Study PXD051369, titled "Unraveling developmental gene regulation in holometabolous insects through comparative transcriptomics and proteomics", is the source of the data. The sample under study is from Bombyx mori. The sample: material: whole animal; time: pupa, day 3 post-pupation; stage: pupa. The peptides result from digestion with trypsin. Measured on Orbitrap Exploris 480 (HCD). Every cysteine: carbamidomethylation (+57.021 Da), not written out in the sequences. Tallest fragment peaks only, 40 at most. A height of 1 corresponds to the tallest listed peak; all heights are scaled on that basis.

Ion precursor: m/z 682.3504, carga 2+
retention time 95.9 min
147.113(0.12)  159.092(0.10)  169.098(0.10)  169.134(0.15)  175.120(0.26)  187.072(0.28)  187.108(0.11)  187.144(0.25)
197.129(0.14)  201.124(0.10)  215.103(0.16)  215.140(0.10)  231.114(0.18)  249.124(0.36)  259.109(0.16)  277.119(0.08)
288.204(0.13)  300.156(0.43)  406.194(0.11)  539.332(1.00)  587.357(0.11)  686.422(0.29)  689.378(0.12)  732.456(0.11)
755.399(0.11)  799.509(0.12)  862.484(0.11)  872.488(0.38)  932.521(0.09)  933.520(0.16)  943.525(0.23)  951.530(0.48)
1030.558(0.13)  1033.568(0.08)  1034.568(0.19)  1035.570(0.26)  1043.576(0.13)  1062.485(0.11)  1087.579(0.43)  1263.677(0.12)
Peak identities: 300.156: int EGL; 1087.579: y11; 872.488: y8; 249.124: a2; 686.422: y6; 175.120: y1; 943.525: y9; 259.109: b2-H2O; 1030.558: y10; 288.204: y2; 277.119: b2
Putative peptide: [Acetyl]-SFGSAGEGLVELR
Reliability: 80%
Observed mass: 1362.686 Da